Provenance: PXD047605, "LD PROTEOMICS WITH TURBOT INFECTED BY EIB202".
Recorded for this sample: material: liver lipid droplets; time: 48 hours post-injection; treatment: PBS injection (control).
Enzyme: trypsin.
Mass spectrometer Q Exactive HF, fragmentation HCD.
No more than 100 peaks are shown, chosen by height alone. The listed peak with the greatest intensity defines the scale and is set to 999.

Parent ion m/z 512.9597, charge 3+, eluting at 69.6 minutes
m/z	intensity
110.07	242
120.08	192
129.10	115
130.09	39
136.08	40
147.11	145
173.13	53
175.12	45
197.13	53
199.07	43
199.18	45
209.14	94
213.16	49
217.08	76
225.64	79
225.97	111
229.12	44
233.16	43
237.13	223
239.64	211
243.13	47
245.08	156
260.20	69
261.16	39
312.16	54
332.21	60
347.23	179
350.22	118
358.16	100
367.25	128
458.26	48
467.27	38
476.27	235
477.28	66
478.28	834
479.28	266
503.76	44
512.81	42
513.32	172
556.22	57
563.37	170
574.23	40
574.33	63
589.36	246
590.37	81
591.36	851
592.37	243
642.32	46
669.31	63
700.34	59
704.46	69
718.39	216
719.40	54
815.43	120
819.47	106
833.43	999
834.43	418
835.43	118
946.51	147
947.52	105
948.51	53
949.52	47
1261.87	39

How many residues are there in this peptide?
It has 13 residues.

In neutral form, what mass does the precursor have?
1535.857 Da, from (m/z − 1.00728) × 3.

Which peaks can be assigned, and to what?
y1 +K: 147.11
y2 +I: 260.20
y3 +S: 347.23
y4 +E: 476.27
y5 +I: 589.36
y6 +E: 718.39
y7 +D: 833.43
y8 +L: 946.51
y12³⁺: 467.27
b2 +HV: 237.13
b3 +L: 350.22
b4 +Q: 478.28
b4²⁺: 239.64
b5 +L: 591.36
b6 +L: 704.46
b7 +D: 819.47
y1-H2O: 129.10
y1-NH3: 130.09
y4-H2O: 458.26
b3-H2O: 332.21
b5-NH3: 574.33
a2: 209.14
a5: 563.37
int. ES-H2O: 199.07
int. VL: 213.16
int. ES: 217.08
int. LD: 229.12
int. EI: 243.13
int. DE: 245.08
int. LDE: 358.16
immonium H: 110.07
y4 iso1: 477.28
b4 iso1: 479.28
y5 iso1: 590.37
b5 iso1: 592.37
y6 iso1: 719.40
y7 iso1: 834.43
y7 iso2: 835.43
y8 iso1: 947.52
y8 iso2: 948.51
y8 iso3: 949.52

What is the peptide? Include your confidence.
HVLQLLDEIESIK
Confidence: 99%